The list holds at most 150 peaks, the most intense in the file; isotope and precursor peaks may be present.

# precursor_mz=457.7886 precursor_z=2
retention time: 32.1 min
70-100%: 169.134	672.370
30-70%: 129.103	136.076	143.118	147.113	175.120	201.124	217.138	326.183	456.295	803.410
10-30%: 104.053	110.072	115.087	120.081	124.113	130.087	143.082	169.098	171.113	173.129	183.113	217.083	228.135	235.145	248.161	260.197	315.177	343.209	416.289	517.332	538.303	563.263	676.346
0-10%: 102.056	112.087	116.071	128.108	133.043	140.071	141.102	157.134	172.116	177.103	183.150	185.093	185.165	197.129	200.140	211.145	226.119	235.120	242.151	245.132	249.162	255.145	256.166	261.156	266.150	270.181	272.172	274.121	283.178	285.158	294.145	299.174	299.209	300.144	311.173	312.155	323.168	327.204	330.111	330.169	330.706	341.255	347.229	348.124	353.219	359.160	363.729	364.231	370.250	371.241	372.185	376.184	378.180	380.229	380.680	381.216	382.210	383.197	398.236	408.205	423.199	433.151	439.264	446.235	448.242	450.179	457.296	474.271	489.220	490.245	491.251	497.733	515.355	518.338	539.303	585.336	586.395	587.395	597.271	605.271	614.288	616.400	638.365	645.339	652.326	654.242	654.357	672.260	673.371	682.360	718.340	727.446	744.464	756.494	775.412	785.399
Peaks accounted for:
| m/z | ion |
|---|---|
| 129.103 | y1-H2O |
| 130.087 | y1-NH3 |
| 143.118 | a2 |
| 147.113 | y1 |
| 171.113 | b2 |
| 172.116 | b2 isotope |
| 248.161 | y2 |
| 249.162 | y2 isotope |
| 299.174 | b3 |
| 347.229 | y3 |
| 363.729 | y7-H2O++ |
| 380.229 | b4-H2O |
| 381.216 | b4-NH3 |
| 398.236 | b4 |
| 517.332 | y5 |
| 518.338 | y5 isotope |
| 616.400 | y6 |
| 727.446 | y7-NH3 |
| 744.464 | y7 |
Suggested sequence: AVQVGLVTK
Estimated confidence: highly likely, 90%
Mods: none
Error: +3.3 ppm
Explained intensity: 17%
Backbone bonds with an ion: 6 of 8
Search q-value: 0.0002
Protein match: CRISPR system single-strand-specific deoxyribonuclease Cas10/Csm1 (subtype III-A) (HMPREF9195_00773, A0AA87NSV9)
Protein positions: 635-643
Precursor neutral mass: 913.563 Da
Probably co-isolated: IMSELPAR (2+), giving y1 175.120, b2 245.132, y3 343.209, y4 456.295, y5 585.336, y6 672.370, y7 803.410

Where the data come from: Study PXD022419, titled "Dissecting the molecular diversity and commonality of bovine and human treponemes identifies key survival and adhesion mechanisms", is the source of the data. Sample details: material: cell pellet. Proteins were digested with trypsin. Data were collected on Q Exactive.